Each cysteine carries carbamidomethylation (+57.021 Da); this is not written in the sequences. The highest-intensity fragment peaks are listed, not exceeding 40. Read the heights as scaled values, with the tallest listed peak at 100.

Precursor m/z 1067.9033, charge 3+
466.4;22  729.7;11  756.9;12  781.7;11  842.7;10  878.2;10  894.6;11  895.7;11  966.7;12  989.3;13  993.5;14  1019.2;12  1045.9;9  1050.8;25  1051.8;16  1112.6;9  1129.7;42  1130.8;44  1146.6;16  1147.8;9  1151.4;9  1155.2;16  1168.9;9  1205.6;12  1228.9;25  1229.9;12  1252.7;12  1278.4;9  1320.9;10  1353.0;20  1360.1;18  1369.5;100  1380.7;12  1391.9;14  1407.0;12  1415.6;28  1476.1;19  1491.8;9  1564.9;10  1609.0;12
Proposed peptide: (+26)-ILNVPFAIADATSLTEAGYVGEDVENILLK
How sure: very low
Neutral mass: 3200.688 Da
Peak assignments: y10 at 1129.7, b27^2 at 1415.6, y11 at 1228.9, b4 at 466.4, y12 at 1391.9, y11+i at 1229.9, b12 at 1252.7, y18-H2O^2 at 966.7, y6 at 729.7, b8 at 894.6, b7 at 781.7, y10-NH3 at 1112.6

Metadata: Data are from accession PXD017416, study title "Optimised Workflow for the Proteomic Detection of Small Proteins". Biological source: Bacillus subtilis subsp. subtilis str. 168. Conditions of this sample: strain: 168 trp+; material: cells; extract: trypsin digest; method: LTQ Orbitrap Elite, CID. Digestion was done with trypsin. Fragmentation technique: CID. MS2 resolution: low (0.5 m/z tolerance).